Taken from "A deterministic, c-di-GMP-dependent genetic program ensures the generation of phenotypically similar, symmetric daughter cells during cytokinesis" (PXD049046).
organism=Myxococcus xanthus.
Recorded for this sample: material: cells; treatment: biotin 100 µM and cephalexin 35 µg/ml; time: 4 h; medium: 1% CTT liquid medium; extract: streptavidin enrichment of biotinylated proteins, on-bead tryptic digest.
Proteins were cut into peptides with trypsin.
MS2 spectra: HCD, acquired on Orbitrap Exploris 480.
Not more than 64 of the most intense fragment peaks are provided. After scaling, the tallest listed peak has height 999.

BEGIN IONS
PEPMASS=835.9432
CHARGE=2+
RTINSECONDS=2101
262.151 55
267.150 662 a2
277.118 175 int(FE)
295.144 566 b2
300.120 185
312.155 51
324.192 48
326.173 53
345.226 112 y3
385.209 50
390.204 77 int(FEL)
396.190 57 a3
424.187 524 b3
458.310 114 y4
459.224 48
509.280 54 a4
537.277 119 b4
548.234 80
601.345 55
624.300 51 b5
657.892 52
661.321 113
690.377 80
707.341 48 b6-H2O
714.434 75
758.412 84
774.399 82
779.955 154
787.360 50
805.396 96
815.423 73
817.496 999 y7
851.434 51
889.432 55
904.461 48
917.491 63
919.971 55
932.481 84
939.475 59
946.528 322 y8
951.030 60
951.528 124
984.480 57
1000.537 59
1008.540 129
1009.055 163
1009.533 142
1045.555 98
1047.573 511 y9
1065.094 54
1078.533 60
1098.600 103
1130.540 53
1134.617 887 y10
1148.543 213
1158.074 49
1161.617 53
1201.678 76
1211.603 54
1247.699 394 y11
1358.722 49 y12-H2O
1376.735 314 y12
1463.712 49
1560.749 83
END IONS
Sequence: FFELSTEPYVILGR
Probability correct: 99%
Next best: none
Elemental formula: C80H119N17O22 | Monoisotopic mass: 1669.8716 Da | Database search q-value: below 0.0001 | Neutral mass: 1669.872 Da